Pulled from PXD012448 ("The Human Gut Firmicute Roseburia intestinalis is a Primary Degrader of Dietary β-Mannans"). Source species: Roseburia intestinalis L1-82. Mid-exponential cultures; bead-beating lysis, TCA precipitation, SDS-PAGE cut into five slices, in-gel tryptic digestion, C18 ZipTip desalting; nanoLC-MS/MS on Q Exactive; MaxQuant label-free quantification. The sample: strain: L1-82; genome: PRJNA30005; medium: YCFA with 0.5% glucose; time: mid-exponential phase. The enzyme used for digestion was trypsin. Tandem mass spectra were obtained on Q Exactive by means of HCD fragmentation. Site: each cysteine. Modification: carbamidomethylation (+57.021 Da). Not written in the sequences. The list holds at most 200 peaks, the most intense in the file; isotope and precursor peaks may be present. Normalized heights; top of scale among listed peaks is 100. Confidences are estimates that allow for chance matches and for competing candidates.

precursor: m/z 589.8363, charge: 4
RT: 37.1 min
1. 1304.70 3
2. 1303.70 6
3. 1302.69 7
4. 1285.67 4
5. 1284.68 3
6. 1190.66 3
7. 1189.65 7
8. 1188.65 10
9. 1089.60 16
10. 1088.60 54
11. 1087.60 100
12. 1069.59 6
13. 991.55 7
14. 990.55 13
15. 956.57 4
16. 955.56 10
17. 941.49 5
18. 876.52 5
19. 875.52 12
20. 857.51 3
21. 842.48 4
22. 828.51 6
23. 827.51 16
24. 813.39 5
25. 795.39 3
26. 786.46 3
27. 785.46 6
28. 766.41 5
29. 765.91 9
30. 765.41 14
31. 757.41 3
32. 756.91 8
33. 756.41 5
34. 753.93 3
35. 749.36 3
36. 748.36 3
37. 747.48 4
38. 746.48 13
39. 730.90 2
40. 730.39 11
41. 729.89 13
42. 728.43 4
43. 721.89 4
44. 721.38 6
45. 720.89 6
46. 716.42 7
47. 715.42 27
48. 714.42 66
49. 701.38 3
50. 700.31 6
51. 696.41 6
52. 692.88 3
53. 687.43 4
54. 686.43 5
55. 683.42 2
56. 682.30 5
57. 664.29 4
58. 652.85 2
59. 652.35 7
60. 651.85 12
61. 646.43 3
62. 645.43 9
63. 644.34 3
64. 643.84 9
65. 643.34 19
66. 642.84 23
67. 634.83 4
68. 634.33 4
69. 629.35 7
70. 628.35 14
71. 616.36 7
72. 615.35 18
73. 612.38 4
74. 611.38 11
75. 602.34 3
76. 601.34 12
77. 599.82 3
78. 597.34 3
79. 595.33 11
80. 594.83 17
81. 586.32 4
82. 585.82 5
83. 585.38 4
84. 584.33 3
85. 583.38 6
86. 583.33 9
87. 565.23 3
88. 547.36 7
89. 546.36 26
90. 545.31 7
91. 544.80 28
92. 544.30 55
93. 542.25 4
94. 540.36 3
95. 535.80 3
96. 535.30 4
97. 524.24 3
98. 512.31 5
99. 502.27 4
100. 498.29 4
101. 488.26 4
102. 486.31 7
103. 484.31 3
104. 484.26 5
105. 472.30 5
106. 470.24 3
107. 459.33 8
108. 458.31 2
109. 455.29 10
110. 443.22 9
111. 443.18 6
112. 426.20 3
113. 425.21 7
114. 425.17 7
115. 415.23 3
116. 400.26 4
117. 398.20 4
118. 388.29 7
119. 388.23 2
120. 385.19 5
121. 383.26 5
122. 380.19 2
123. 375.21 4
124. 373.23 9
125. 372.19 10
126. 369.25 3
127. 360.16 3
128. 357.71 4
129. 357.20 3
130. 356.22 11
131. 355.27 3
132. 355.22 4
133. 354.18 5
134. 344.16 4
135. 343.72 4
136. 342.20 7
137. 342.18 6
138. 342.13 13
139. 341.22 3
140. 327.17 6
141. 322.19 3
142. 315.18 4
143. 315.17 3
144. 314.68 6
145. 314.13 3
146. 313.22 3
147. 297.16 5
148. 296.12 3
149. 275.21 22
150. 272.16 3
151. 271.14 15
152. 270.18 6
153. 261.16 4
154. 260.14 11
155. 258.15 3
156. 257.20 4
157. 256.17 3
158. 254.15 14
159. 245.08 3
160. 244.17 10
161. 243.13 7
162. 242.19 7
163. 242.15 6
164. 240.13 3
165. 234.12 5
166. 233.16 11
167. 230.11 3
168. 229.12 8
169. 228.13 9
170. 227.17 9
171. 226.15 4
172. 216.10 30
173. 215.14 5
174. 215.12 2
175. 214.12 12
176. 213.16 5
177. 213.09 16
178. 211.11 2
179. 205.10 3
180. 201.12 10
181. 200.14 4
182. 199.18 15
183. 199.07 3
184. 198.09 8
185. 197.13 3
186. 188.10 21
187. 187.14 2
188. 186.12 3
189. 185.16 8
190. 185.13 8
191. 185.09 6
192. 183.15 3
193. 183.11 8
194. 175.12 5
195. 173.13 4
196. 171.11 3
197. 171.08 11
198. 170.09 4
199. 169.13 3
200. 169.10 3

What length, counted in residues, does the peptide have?
A total of 22 residues.

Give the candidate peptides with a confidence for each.
MKLIEVIAGVNTPDETVSAIKK [99%]

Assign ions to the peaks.
internal TV-CO	173.13
internal TV-H2O	183.11
internal PD-CO	185.09
internal IA	185.13
internal VI-CO	185.16
internal VN-CO	186.12
internal NT-CO	188.10
internal NT-H2O	198.09
internal LI-CO	199.18
internal TV	201.12
internal EV-H2O	211.11
internal PD	213.09
internal VI	213.16
internal VN	214.12
internal VN M+1	215.12
internal IE-CO	215.14
internal NT	216.10
internal LI	227.17
internal AGV	228.13
internal EV	229.12
internal VSA-H2O	240.13
internal IAG	242.15
internal KL	242.19
internal IE	243.13
internal DE	245.08
internal SAI-H2O	254.15
y2-H2O	257.20
internal VSA	258.15
b2	260.14
internal GVN	271.14
internal SAI	272.16
y2	275.21
internal TPD-H2O	296.12
internal VNT-H2O	297.16
internal AIK	313.22
internal TPD	314.13
internal VNT	315.17
internal VIAG	341.22
internal PDE	342.13
internal AGVN	342.18
internal IEV	342.20
b3-H2O	355.22
internal KLI	355.27
internal LIE	356.22
b6++	357.71
internal GVNT	372.19
b3	373.23
y3	388.29
internal TPDE	443.18
internal LIEV	455.29
a4	458.31
y4	459.33
internal KLIE	484.31
b4	486.31
y10-H2O++	535.30
y10-H2O++ M+1	535.80
internal PDETV	542.25
y10++	544.30
y10++ M+1	544.80
y10++ M+2	545.31
y5	546.36
y5 M+1	547.36
y11-H2O++	585.82
y11-H2O++ M+1	586.32
y11++	594.83
y11++ M+1	595.33
b5-H2O	597.34
b5	615.35
b5 M+1	616.36
y12-H2O++	642.84
y12-H2O++ M+1	643.34
y12-H2O++ M+2	643.84
y12-H2O++ M+3	644.34
y6	645.43
y6 M+1	646.43
y12++	651.85
y12++ M+1	652.35
y12++ M+2	652.85
b6-H2O	696.41
y13++	701.38
b6	714.42
b6 M+1	715.42
b6 M+2	716.42
y14-H2O++	720.89
y14-H2O++ M+1	721.38
y14-H2O++ M+2	721.89
y14++	729.89
y14++ M+1	730.39
y14++ M+2	730.90
y7	746.48
y7 M+1	747.48
y15-H2O++	756.41
y15-H2O++ M+1	756.91
y15-H2O++ M+2	757.41
y15++	765.41
y15++ M+1	765.91
y15++ M+2	766.41
b7	827.51
b7 M+1	828.51
y8-H2O	857.51
y8	875.52
y8 M+1	876.52
b9	955.56
b9 M+1	956.57
y9	990.55
y9 M+1	991.55
y10-H2O	1069.59
y10	1087.60
y10 M+1	1088.60
y10 M+2	1089.60
y11	1188.65
y11 M+1	1189.65
y11 M+2	1190.66
y12-H2O	1284.68
y12-NH3	1285.67
y12	1302.69
y12 M+1	1303.70
y12 M+2	1304.70

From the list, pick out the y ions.
y2, y3, y4, y5, y6, y7, y8, y9, y10, y11, y12, y13, y14 and y15.

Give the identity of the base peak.
The peak at m/z 1087.60 is the ion y10, which here means the last 10 residues (PDETVSAIKK), charge 1+.

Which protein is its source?
3-hydroxybutyryl-CoA dehydrogenase (hbd, A0AAQ2UA55), residues 144 to 165; it is shared, with other genes numbering 1.

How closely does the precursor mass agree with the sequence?
The calculated m/z comes out at 589.8344, for an error of +3.3 ppm.